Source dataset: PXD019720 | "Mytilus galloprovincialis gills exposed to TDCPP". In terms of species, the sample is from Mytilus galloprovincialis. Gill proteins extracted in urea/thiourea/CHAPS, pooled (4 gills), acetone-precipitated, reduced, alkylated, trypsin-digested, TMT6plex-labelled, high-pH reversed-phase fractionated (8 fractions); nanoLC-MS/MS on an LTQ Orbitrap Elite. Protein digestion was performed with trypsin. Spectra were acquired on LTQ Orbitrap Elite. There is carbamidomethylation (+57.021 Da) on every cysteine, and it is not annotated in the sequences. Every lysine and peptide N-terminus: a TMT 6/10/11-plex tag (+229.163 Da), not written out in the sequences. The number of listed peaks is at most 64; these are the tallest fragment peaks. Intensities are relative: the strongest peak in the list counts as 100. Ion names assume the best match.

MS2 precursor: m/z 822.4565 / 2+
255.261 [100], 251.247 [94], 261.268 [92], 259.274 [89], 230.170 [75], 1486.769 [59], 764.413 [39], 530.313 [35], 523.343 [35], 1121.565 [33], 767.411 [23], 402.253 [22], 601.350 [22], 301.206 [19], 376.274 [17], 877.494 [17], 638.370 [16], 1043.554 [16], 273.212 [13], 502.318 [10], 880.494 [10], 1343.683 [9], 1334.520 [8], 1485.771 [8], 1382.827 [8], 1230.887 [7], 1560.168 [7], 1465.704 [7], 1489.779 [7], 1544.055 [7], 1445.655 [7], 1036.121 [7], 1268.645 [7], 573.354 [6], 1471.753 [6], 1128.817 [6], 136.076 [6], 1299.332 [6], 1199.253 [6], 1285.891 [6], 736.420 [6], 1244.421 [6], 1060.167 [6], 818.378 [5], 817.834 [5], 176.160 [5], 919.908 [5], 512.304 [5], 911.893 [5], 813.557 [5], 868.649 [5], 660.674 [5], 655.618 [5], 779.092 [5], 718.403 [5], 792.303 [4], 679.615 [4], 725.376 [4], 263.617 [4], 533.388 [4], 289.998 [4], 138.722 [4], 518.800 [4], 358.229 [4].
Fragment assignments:
376.274  y1
523.343  y2
638.370  y3
767.411  y4
880.494  y5
1043.554  y6
301.206  b1
402.253  b2
530.313  b3
601.350  b4
764.413  b5
877.494  b6
1121.565  b8
512.304  b3-H2O
273.212  a1
502.318  a3
573.354  a4
736.420  a5
136.076  Imm-Y
230.170  cleaved tag
Proposed peptides:
1. ATQAYIEDFK [confident]
Modified residues: only the fixed ones | Elemental formula: C70[13C]8H120N14[15N]2O22 | Theoretical neutral mass: 1642.8972 Da | Error: +0.7 ppm | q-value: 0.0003 | Protein match: Meiosis-specific nuclear structural protein 1 (MGAL_10B002829, A0A8B6FQY4) | Species: Mytilus galloprovincialis | Measured neutral mass: 1642.898 Da | Stretches of unproven order: none